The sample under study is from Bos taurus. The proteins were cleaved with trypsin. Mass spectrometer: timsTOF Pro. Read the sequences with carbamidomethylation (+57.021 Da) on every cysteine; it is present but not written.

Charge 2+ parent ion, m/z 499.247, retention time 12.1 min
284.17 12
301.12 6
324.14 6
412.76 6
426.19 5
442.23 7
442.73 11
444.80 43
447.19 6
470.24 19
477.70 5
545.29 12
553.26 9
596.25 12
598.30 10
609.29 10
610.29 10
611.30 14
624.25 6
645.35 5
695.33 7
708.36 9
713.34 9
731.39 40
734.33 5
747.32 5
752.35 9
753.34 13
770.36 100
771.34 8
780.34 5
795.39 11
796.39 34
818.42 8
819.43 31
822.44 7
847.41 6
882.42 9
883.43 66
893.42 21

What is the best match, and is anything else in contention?
NLGDQWHK (secure, 99%)

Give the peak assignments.
284.17 -> y2, 426.19 -> b7(2+), 442.23 -> y7(2+), 470.24 -> y3, 598.30 -> y4, 695.33 -> y5-H2O, 713.34 -> y5, 752.35 -> y6-H2O, 753.34 -> y6-NH3, 770.36 -> y6, 883.43 -> y7

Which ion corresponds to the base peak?
Identity of m/z 770.36: y6 - the last 6 residues (GDQWHK), charge 1+.

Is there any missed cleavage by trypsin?
None were missed.

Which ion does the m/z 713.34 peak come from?
m/z 713.34: y5, the last 5 residues (DQWHK), charge 1+.